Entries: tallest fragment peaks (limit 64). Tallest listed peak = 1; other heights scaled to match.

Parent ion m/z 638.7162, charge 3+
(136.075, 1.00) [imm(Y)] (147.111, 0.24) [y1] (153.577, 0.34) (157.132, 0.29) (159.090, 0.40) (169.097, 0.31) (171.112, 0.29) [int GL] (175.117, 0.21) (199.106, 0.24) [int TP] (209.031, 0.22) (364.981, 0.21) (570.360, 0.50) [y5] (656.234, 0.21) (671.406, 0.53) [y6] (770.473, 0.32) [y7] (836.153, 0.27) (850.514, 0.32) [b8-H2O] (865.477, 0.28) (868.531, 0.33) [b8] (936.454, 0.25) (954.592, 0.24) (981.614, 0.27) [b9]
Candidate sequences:
1) VLRVEGLTLYVTPVLNK (prob. 0.90)
Mass error: -4.3 ppm
Intensity explained: 56%
From protein: Membrane-bound serine protease (NITMOv2_0376, A0A0K2G882)
Position in protein: 427-443
Taxon: Nitrospira moscoviensis
Neutral mass: 1913.127 Da

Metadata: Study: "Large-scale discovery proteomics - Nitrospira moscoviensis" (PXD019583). The sample is from Nitrospira moscoviensis. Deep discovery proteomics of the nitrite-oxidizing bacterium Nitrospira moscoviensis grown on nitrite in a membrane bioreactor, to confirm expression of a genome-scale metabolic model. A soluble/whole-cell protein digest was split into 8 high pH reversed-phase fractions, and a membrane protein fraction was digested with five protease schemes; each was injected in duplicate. The proteins were cleaved with trypsin. Note that the instrument was Q Exactive.